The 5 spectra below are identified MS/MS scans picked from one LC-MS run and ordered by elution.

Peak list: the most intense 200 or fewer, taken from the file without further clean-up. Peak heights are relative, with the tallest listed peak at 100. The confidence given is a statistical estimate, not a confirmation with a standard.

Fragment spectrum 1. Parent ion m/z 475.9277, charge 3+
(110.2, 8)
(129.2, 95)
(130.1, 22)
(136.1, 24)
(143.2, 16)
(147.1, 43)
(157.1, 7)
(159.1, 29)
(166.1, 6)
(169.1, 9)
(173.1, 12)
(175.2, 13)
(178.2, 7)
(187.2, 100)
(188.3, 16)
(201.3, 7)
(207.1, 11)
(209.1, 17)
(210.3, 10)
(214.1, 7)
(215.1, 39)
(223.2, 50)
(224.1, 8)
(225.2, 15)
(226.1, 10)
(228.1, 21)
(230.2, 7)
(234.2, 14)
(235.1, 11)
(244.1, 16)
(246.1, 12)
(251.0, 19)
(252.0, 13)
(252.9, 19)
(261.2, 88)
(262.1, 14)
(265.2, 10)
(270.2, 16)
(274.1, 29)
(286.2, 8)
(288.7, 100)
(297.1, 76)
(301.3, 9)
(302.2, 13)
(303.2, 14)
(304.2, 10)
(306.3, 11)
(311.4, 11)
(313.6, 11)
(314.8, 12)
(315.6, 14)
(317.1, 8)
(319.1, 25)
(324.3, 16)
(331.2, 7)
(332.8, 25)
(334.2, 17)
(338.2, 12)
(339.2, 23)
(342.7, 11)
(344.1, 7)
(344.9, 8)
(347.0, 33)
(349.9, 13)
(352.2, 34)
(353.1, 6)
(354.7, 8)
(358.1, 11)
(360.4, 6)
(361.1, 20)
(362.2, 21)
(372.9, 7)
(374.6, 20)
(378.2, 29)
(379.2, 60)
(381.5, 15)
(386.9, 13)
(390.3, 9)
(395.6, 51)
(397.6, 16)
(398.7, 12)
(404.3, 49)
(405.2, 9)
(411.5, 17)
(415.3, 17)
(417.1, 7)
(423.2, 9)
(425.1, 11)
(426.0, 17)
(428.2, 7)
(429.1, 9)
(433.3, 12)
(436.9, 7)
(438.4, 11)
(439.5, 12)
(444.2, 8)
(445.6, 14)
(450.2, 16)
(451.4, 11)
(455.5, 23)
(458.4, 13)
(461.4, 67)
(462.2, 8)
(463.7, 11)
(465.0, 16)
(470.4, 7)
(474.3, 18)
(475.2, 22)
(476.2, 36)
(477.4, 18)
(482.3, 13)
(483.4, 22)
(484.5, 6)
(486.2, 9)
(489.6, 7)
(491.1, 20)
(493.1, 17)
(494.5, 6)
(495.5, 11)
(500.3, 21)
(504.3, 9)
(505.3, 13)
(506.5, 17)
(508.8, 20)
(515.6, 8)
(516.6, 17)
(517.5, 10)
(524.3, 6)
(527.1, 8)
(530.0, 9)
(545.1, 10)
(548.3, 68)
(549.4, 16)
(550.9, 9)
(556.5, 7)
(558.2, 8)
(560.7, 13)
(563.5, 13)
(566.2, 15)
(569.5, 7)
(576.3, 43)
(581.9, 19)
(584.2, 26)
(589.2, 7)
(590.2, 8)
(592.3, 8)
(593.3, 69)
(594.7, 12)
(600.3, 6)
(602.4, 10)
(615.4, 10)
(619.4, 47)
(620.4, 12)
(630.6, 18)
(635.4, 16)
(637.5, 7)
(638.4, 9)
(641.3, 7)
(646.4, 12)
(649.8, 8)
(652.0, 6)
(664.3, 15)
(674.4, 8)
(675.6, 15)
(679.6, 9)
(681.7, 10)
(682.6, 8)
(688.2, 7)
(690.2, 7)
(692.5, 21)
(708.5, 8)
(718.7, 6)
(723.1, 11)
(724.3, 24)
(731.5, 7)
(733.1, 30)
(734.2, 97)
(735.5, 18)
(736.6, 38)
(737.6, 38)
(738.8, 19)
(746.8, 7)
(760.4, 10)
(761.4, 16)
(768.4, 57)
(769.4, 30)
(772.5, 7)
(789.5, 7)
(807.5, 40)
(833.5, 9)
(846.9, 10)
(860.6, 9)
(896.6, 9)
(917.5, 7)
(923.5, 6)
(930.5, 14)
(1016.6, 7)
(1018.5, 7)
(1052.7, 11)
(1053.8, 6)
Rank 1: KIHVDVDASSINK, near certain, 99%
Ions assigned:
- Imm-H, 110.2
- y1-H2O, 129.2
- y1, 147.1
- a2, 214.1
- y2-NH3, 244.1
- y2, 261.2
- b5^2, 297.1
- b6^2, 347.0
- b3-NH3, 362.2
- b3, 379.2
- y11^3 or b7-H2O^2, 395.6
- b7^2, 404.3
- y4, 461.4
- y4 M+1, 462.2
- b9^2, 483.4
- y10^2, 524.3
- y5, 548.3
- y5 M+1, 549.4
- b5-NH3, 576.3
- b5, 593.3
- y6, 619.4
- y6 M+1, 620.4
- b6-H2O, 674.4
- y7, 734.2
- b7-H2O, 789.5
- b7, 807.5
- y8, 833.5

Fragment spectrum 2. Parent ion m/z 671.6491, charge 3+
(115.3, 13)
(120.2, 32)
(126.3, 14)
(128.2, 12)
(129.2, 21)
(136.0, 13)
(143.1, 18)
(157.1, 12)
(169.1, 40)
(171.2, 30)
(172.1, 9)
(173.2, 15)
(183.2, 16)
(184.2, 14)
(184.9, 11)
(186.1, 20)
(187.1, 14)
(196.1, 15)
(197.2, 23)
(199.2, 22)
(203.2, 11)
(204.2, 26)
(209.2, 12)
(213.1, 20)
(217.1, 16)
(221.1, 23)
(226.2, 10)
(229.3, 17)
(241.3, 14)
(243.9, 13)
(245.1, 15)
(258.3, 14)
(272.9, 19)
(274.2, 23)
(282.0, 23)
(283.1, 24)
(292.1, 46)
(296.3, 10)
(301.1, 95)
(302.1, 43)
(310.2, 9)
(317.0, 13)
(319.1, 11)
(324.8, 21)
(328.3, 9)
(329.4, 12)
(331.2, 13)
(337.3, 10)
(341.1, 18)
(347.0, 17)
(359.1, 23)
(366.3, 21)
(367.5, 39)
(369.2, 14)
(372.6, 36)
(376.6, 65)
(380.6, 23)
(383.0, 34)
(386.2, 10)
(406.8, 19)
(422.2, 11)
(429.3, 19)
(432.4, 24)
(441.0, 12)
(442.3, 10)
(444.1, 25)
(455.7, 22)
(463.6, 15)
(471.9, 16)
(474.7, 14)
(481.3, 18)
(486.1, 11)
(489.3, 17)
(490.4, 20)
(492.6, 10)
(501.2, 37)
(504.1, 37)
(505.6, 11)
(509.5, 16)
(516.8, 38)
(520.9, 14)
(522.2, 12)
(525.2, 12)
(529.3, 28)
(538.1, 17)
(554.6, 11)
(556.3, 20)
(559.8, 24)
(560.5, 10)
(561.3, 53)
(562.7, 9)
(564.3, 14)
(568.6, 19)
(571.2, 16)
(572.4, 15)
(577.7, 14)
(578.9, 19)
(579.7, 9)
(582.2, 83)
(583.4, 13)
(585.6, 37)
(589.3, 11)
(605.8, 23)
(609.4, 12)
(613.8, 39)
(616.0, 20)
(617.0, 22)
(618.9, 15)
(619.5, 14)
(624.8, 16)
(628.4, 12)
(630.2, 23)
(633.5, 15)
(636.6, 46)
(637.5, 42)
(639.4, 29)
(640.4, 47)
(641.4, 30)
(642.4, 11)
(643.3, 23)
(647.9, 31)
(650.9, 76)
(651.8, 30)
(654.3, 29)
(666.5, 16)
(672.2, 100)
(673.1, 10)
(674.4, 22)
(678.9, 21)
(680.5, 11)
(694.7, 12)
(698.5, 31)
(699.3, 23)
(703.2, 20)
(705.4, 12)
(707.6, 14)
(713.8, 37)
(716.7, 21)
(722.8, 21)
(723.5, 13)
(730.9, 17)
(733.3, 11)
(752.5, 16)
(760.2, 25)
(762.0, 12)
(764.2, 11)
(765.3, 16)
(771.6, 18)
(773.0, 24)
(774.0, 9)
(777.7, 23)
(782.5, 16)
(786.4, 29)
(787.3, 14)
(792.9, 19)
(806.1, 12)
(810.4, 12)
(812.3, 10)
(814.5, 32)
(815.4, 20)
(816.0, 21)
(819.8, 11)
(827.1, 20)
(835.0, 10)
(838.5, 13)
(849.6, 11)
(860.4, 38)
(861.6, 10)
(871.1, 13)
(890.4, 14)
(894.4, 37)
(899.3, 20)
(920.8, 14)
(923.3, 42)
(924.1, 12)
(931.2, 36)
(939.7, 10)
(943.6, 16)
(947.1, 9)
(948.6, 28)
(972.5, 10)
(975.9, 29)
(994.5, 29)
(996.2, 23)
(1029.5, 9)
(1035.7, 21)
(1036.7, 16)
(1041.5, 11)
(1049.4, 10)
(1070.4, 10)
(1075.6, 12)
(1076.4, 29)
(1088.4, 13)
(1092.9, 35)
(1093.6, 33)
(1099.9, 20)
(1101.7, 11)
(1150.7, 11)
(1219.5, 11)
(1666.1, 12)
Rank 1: C(+57.02)PQPMHIDSSFMPLAPGK, very likely, 90%
Ions assigned:
- Imm-F, 120.2
- y2, 204.2
- y3, 301.1
- y6, 582.2
- b11^2, 650.9
- y15^2, 814.5
- y8, 860.4

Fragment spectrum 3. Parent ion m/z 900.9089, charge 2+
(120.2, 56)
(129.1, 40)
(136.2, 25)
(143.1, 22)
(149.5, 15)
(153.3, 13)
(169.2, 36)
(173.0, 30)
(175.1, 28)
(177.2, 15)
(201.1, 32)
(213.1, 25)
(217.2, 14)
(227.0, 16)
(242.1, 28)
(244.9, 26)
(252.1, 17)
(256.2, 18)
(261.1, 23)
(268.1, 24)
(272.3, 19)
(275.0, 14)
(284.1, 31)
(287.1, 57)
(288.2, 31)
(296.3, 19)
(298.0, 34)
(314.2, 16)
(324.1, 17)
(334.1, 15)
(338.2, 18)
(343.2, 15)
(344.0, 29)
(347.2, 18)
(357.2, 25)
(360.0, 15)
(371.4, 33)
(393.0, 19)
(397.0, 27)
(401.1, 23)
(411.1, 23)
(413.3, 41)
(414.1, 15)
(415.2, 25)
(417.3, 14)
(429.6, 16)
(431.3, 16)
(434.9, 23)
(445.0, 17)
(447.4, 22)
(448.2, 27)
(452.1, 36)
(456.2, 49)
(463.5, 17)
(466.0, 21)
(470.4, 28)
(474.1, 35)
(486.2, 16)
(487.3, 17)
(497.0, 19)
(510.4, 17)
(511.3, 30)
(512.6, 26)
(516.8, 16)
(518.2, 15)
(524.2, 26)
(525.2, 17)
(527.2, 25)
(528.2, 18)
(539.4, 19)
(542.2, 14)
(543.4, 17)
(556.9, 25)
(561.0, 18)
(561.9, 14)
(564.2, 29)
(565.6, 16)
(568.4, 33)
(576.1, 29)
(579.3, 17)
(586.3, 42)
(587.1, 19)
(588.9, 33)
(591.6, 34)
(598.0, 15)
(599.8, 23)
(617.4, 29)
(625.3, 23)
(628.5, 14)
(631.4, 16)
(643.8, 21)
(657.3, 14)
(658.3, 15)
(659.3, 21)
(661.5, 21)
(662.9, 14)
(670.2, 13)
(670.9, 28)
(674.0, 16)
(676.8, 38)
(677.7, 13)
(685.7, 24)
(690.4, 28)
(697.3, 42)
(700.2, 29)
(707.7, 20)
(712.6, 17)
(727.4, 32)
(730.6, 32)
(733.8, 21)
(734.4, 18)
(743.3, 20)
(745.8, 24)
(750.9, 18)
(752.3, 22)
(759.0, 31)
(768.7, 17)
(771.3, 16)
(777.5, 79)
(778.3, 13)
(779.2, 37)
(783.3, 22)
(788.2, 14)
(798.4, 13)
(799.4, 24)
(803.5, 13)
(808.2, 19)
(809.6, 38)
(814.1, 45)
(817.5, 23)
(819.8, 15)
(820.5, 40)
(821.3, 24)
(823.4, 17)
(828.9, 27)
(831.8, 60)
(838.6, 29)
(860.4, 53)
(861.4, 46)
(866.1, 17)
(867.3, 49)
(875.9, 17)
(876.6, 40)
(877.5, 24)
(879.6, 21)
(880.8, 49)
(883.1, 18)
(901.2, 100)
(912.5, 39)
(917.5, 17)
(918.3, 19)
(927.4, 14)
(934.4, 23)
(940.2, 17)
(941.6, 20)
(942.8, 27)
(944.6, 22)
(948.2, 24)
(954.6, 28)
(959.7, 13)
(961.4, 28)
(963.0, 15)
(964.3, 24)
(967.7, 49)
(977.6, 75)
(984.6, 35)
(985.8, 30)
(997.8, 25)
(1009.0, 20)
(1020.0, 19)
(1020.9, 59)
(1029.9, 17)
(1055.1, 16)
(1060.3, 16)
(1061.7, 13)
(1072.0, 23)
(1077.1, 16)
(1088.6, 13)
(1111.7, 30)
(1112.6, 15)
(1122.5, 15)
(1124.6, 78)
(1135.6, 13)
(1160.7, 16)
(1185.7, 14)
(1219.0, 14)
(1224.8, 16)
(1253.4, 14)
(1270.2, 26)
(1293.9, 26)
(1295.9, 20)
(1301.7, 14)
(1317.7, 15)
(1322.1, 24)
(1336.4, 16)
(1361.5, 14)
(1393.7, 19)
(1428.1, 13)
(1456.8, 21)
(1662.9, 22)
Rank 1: LSMDTEFTVTEDAWR, very likely, 90%
Ions assigned:
- Imm-F, 120.2
- y1, 175.1
- b2, 201.1
- b3-H2O, 314.2
- b4, 447.4
- b6-H2O or y5-NH3, 659.3
- y6, 777.5
- y6 M+1, 778.3
- y7, 876.6
- y7 M+1, 877.5
- y8, 977.6
- y9, 1124.6

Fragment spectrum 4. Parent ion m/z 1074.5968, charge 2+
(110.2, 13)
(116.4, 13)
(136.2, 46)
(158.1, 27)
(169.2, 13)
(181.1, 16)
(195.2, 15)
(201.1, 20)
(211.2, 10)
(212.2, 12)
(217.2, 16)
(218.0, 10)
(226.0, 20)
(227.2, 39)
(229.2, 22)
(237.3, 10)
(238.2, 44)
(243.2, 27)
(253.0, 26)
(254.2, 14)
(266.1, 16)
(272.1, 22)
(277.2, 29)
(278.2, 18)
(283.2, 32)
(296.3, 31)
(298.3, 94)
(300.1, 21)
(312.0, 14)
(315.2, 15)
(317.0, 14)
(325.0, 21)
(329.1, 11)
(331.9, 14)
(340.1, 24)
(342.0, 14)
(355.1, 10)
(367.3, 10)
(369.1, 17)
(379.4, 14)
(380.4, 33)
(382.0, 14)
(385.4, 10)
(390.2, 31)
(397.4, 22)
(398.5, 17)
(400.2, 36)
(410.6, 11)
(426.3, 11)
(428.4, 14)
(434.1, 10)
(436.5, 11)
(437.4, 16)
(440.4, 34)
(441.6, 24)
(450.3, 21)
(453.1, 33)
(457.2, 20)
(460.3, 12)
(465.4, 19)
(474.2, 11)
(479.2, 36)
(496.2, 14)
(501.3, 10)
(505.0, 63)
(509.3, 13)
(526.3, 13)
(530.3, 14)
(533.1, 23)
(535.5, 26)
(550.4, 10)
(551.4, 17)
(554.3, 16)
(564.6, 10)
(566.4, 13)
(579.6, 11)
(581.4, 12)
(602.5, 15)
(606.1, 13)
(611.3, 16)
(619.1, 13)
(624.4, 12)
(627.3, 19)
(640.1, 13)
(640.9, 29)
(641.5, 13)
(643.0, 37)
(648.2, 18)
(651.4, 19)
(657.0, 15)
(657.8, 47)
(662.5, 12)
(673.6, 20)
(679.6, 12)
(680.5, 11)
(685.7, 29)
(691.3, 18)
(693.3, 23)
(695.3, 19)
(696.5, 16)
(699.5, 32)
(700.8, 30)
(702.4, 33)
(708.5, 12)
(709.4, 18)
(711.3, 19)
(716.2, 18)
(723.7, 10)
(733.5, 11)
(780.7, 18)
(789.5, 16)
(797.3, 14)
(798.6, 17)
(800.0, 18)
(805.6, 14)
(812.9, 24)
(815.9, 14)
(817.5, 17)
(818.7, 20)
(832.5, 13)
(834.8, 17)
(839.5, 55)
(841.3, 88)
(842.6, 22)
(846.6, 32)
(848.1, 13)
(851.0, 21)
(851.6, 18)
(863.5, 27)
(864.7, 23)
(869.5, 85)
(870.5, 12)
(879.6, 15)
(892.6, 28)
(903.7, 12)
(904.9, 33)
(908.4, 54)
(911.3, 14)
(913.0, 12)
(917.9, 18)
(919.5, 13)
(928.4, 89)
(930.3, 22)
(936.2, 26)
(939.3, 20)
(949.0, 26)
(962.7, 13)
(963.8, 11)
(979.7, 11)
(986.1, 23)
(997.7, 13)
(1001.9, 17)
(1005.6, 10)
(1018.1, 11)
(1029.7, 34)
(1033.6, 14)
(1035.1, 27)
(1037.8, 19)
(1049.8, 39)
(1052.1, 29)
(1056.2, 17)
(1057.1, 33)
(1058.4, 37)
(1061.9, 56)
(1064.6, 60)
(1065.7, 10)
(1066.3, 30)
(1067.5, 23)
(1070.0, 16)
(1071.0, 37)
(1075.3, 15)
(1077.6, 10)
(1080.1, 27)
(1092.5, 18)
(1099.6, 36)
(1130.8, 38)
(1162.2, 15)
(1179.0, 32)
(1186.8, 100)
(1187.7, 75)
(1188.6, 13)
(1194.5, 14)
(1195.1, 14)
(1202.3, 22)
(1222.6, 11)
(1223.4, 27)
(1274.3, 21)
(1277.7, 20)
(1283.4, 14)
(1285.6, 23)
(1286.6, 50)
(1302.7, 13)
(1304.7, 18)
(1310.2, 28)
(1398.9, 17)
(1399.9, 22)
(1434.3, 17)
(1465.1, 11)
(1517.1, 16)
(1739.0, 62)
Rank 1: LALLGPNALVGEMGILADQPR, very likely, 90%
Ions assigned:
- y2, 272.1
- b3, 298.3
- y3, 400.2
- b5-H2O, 450.3
- a7, 651.4
- b7-NH3, 662.5
- b7, 679.6
- y6, 699.5
- b8-NH3, 733.5
- y16^2, 841.3
- b9-NH3, 846.6
- b9, 863.5
- y8, 869.5
- y8 M+1, 870.5
- b10, 962.7
- b12-H2O, 1130.8
- y11, 1186.8
- y11 M+1, 1187.7
- y12, 1285.6
- y13, 1398.9

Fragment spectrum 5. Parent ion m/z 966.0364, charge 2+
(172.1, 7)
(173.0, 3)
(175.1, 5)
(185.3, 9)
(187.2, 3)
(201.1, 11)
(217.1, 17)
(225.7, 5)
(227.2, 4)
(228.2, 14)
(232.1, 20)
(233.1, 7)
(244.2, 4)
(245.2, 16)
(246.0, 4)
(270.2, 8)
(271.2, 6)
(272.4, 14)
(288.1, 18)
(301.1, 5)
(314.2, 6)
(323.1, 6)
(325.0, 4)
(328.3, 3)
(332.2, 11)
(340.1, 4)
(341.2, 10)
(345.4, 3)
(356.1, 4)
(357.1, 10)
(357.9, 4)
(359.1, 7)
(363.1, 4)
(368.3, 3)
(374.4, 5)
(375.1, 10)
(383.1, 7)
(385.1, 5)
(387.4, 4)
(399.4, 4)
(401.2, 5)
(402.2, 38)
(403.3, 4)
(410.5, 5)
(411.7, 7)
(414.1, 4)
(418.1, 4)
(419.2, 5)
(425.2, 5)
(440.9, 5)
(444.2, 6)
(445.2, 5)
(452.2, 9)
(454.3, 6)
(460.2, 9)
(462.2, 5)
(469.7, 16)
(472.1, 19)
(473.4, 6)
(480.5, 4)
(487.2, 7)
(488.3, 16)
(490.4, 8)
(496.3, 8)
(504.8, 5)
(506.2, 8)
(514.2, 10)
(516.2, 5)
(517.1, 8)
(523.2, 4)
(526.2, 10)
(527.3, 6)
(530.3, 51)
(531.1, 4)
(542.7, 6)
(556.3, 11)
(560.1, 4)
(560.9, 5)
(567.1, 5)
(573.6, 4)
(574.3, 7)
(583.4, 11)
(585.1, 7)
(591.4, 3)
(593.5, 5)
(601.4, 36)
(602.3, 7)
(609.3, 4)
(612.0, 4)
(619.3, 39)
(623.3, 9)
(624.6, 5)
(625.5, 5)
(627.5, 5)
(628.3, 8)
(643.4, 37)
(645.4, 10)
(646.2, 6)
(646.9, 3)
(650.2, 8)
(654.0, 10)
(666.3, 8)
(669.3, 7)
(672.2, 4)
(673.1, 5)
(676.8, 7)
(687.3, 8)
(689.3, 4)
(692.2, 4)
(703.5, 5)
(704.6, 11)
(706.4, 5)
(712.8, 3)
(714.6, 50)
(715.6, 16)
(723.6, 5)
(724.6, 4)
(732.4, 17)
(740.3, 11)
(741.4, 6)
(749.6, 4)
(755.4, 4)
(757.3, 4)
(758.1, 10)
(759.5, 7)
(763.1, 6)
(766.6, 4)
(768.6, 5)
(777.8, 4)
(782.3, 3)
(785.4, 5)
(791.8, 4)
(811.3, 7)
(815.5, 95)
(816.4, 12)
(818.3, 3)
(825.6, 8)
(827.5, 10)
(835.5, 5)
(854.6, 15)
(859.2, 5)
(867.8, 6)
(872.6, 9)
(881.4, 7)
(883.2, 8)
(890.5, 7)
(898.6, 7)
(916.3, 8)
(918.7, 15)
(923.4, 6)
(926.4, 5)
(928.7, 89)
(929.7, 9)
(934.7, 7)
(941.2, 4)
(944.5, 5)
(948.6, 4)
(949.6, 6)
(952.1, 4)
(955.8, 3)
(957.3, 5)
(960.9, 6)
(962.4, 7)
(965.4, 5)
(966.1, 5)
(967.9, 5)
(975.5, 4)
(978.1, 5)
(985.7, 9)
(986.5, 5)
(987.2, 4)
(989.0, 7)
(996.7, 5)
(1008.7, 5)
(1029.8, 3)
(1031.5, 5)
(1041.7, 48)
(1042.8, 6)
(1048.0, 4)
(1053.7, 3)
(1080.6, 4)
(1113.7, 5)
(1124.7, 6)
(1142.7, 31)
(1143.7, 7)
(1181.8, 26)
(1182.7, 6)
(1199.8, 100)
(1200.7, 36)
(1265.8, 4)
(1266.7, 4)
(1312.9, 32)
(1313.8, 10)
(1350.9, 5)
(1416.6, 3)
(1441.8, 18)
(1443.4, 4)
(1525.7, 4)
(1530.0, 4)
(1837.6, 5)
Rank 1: MLSSAEIGTLITALGAGIGR, near certain, 99%
Ions assigned:
- y1, 175.1
- a2, 217.1
- b2-H2O, 227.2
- y2, 232.1
- b2, 245.2
- b3-H2O, 314.2
- b3, 332.2
- y3, 345.4
- b4-H2O, 401.2
- y4, 402.2
- y4 M+1, 403.3
- b4, 419.2
- b5-H2O, 472.1
- y6, 530.3
- b6-H2O, 601.4
- b6-H2O M+1, 602.3
- b6, 619.3
- y7, 643.4
- y8, 714.6
- y8 M+1, 715.6
- b7, 732.4
- y9, 815.5
- y9 M+1, 816.4
- b9, 890.5
- y10, 928.7
- y10 M+1, 929.7
- y11, 1041.7
- y11 M+1, 1042.8
- y12-H2O, 1124.7
- y12, 1142.7
- y12 M+1, 1143.7
- y13, 1199.8
- y13 M+1, 1200.7
- y14, 1312.9
- y14 M+1, 1313.8
- y15, 1441.8

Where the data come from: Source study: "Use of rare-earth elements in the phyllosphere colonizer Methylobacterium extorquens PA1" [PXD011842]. The analysed material came from Methylorubrum extorquens PA1. Recorded for this sample: strain: PA1; material: bacterial cells. The peptides come from proteins digested with trypsin. Acquisition details: instrument Orbitrap Fusion, fragmentation HCD. MS2 resolution: low (0.5 m/z tolerance).